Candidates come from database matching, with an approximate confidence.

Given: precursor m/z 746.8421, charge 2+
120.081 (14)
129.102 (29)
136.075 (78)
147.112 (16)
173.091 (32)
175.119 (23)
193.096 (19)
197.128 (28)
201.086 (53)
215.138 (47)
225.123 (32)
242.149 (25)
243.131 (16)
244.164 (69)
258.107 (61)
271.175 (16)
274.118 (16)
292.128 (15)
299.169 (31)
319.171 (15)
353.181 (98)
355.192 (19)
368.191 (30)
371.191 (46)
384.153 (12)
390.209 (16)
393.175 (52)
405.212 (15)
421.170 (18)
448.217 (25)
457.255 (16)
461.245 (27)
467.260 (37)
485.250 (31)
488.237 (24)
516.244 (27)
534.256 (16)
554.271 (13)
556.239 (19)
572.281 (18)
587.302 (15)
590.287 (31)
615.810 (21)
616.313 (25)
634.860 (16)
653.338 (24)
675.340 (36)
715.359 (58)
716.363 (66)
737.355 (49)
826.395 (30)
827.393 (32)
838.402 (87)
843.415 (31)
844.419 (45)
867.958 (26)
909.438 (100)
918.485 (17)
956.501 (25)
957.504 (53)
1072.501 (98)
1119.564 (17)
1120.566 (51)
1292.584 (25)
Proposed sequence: AEGYYATFEAAGSR (good, 90%)
Modifications: none
Calculated monoisotopic mass: 1491.6630 Da
Precursor error: +4.4 ppm
Explained intensity: 37%
Bond coverage: 11 of 13
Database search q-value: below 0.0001
Peak labels:
  175.119 y1
  319.171 y3
  390.209 y4
  461.245 y5
  590.287 y6
  737.355 y7
  838.402 y8
  909.438 y9
  1072.501 y10
  1292.584 y12
  201.086 b2
  258.107 b3
  421.170 b4
  572.281 y6-H2O
  173.091 a2
  393.175 a4
  384.153 int. GYY
  120.081 imm F
  136.075 imm Y
Likely also present: ELQYLQGAVDEPK (2+, m/z 745.38): y1 147.112, b2 243.131, y2 244.164, b3 371.191, y4 488.237, b4 534.256, y5 587.302, y7 715.359, y8 843.415, y9 956.501, y10 1119.564

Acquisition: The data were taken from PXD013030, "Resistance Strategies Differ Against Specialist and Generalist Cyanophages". Cleavage enzyme: trypsin. Tandem mass spectra were obtained on Q Exactive by means of HCD fragmentation.